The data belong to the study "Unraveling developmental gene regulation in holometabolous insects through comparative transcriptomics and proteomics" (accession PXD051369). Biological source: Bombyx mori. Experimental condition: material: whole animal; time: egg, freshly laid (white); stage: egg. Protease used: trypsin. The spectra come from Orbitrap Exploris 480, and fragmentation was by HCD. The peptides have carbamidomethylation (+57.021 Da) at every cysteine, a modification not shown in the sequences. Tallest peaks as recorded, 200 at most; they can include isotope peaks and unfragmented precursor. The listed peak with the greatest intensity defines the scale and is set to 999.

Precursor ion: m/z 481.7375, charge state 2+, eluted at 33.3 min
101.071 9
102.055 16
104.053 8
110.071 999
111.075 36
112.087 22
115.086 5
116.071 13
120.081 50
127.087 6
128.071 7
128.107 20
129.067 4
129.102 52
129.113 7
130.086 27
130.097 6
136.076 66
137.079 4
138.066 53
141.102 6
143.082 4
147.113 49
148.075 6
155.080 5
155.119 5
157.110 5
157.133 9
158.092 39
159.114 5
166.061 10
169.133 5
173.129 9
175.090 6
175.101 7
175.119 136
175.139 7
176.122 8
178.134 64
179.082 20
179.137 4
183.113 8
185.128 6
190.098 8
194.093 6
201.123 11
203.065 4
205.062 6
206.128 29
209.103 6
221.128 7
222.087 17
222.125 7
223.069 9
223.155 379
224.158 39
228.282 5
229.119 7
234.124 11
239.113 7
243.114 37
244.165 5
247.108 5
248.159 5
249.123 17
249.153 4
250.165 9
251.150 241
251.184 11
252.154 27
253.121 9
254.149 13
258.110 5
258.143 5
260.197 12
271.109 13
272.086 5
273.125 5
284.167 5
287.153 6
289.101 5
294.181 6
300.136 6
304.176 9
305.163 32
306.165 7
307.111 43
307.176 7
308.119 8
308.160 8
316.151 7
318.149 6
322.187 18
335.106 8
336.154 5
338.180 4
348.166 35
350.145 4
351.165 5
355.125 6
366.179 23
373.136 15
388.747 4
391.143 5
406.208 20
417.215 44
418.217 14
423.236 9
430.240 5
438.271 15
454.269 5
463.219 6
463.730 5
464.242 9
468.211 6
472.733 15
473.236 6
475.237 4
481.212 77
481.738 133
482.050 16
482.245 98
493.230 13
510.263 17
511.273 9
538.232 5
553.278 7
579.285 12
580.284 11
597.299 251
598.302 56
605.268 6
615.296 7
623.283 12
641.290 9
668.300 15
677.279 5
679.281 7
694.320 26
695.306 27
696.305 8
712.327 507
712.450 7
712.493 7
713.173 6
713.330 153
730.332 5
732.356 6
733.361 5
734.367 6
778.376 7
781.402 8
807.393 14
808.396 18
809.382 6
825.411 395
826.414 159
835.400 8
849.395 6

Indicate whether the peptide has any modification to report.
No.

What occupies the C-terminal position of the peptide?
R, arginine.

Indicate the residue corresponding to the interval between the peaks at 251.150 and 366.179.
The spacing comes out at 115.029. That corresponds to aspartate (D), residue mass 115.027.

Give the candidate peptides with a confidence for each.
1. HLDSSTFR [99%]

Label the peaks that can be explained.
110.071: H immonium | 712.327: y6 | 825.411: y7 | 223.155: a2 | 597.299: y5 | 251.150: b2 | 826.414: y7 M+1 | 175.119: y1 | 481.738: parent++ | 598.302: y5 M+1 | 120.081: F immonium | 158.092: y1-NH3 | 224.158: a2 M+1 | 111.075: H immonium M+1 | 348.166: b3-H2O | 305.163: y2-NH3 | 252.154: b2 M+1 | 695.306: y6-NH3 | 694.320: y6-H2O | 366.179: b3 | 112.087: R-NH3 immonium | 406.208: y3-NH3 | 322.187: y2 | 510.263: y4 | 249.123: internal-TF | 472.733: parent-H2O++ | 807.393: y7-H2O | 579.285: y5-H2O | 623.283: b6-H2O | 201.123: internal-LD-CO | 304.176: y2-H2O | 423.236: y3 | 641.290: b6 | 176.122: y1 M+1 | 696.305: y6-NH3 M+1 | 129.113: R immonium | 221.128: internal-TF-CO | 229.119: internal-LD | 306.165: y2-NH3 M+1 | 316.151: internal-LDS | 473.236: parent-H2O++ M+1 | 157.110: y1-H2O | 336.154: internal-STF | 391.143: internal-DSST | 338.180: a3 | 203.065: internal-DS

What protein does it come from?
Thioredoxin domain-containing protein (A0A8R2DM14), residues 408 to 415 (not unique: other genes encoding it, 1).

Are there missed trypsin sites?
Zero missed sites.

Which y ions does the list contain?
y1, y2, y3, y4, y5, y6 and y7.

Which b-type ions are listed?
b2, b3 and b6.